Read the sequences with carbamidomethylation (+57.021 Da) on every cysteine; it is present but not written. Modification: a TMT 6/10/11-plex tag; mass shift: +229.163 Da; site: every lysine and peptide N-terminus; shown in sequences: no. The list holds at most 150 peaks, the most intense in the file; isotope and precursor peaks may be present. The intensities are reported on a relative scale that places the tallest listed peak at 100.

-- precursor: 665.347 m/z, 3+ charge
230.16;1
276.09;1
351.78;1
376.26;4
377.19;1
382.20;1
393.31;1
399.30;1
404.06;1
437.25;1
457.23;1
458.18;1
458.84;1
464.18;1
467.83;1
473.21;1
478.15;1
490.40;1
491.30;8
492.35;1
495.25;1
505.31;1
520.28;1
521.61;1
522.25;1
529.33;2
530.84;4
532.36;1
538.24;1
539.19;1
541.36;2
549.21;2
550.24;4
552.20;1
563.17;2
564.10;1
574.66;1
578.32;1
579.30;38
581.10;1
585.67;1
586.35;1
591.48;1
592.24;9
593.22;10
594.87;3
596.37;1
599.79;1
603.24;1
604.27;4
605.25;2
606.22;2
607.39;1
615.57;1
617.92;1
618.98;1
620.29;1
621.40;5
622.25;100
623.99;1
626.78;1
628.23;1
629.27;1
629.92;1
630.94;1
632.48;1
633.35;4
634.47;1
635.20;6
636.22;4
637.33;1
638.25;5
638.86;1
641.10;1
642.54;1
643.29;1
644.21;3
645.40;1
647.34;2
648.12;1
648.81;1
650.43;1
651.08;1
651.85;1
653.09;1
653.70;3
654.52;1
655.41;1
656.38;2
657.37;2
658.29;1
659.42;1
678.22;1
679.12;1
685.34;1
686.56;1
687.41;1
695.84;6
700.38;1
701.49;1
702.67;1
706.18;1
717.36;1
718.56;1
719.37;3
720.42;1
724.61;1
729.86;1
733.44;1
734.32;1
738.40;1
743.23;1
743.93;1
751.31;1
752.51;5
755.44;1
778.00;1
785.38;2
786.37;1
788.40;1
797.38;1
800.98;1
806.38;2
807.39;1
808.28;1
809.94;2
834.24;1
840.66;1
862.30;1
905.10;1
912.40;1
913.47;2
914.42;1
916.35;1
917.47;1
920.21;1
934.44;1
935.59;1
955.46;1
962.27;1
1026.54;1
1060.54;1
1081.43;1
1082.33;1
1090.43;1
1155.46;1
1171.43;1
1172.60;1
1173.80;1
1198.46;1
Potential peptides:
* DLAQQQM(+15.99)QSDLDK	90%
Mods: oxidation on M7 | Elemental formula: C77[13C]8H142N20[15N]2O30S | Explained intensity: 18% | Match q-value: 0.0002 | Protein match: Rootletin (CROCC, Q5TZA2) | Residues: 380-392 | Protein's organism: Homo sapiens | Stretches of unproven order: D1-A3, Q6-M7
Marked peaks: 376.26 y1 | 377.19 y1 iso1 | 491.30 y2 | 492.35 y2 iso1 | 529.33 b3 | 530.84 b7++ | 594.87 b8++ | 604.27 y3 | 605.25 y3 iso1 | 638.25 b9++ | 695.84 b10++ | 719.37 y4 | 720.42 y4 iso1 | 752.51 b11++ | 785.38 b5 | 786.37 b5 iso1 | 806.38 y5 | 807.39 y5 iso1 | 809.94 b12++

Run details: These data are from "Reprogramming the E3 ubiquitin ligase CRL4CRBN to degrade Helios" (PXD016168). Species sampled: Homo sapiens. The sample: run type: fraction series; strain: Jurkat; material: cells; health: T-cell acute lymphoblastic leukemia cell line; time: 4 hours; tmt channels: vehicle (DMSO) x3, ALV1 1 µM, ALV2 1 µM; fraction: 1. Protease for the digest: trypsin. Instrument = Orbitrap Fusion Lumos; fragmentation = CID. MS2 resolution: low (0.5 m/z tolerance).